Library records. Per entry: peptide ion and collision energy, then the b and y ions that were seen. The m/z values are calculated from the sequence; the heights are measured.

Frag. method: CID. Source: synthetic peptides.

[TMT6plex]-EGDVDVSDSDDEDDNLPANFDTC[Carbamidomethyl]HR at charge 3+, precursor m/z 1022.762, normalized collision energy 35
359.213 = 4.0% "b1";
416.234 = 1.0% "b2";
418.179 = 1.0% "y6(2+)";
472.209 = 5.0% "y3";
475.201 = 4.0% "y7(2+)";
510.719 = 2.0% "y8(2+)";
531.261 = 11.0% "b3";
559.246 = 34.0% "y9(2+)";
573.256 = 21.0% "y4";
615.788 = 6.0% "y10(2+)";
630.330 = 11.0% "b4";
672.809 = 10.0% "y11(2+)";
688.283 = 14.0% "y5";
730.323 = 10.0% "y12(2+)";
745.357 = 26.0% "b5";
787.836 = 2.0% "y13(2+)";
835.352 = 14.0% "y6";
844.425 = 40.0% "b6";
852.358 = 13.0% "y14(2+)";
909.871 = 10.0% "y15(2+)";
931.457 = 14.0% "b7";
949.394 = 16.0% "y7";
967.385 = 6.0% "y16(2+)";
1010.901 = 5.0% "y17(2+)";
1046.484 = 19.0% "b8";
1068.414 = 1.0% "y18(2+)";
1111.930 = 2.0% "y19(2+)";
1117.484 = 100.0% "y9";
1133.516 = 3.0% "b9";
1161.464 = 10.0% "y20(2+)";
1230.568 = 6.0% "y10";
1248.543 = 12.0% "b10";
1268.512 = 11.0% "y22(2+)";
1344.611 = 3.0% "y11";
1363.570 = 12.0% "b11";
1446.583 = 7.0% "b24(2+)";
1459.638 = 1.0% "y12";
1492.612 = 5.0% "b12";
1607.639 = 7.0% "b13";
1722.666 = 11.0% "b14";
1836.709 = 5.0% "b15";
1933.762 = 1.0% "y16";
1949.793 = 16.0% "b16"

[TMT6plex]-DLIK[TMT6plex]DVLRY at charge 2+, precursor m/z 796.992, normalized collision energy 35
338.182 = 2.0% "y2";
345.197 = 11.0% "b1";
451.266 = 3.0% "y3";
458.281 = 6.0% "b2";
464.815 = 2.0% "b4(2+)";
511.813 = 2.0% "y6(2+)";
522.329 = 21.0% "b5(2+)";
550.335 = 74.0% "y4";
568.355 = 2.0% "y7(2+)";
571.365 = 12.0% "b3";
624.898 = 100.0% "y8(2+)";
628.405 = 8.0% "b7(2+)";
665.362 = 8.0% "y5";
706.456 = 59.0% "b8(2+)";
928.623 = 7.0% "b4";
1022.620 = 8.0% "y6";
1043.650 = 81.0% "b5";
1135.704 = 5.0% "y7";
1142.719 = 4.0% "b6";
1248.788 = 9.0% "y8";
1255.803 = 5.0% "b7"

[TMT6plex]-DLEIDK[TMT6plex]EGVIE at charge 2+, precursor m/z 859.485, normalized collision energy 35
345.197 = 8.0% "b1";
458.281 = 5.0% "b2";
586.850 = 10.0% "b6(2+)";
587.324 = 17.0% "b3";
651.371 = 24.0% "b7(2+)";
679.882 = 36.0% "b8(2+)";
700.408 = 7.0% "b4";
729.416 = 100.0% "b9(2+)";
785.958 = 72.0% "b10(2+)";
815.435 = 56.0% "b5";
903.535 = 42.0% "y6";
1018.562 = 9.0% "y7";
1131.646 = 11.0% "y8";
1260.688 = 5.0% "y9";
1301.735 = 2.0% "b7";
1373.773 = 7.0% "y10";
1457.825 = 1.0% "b9"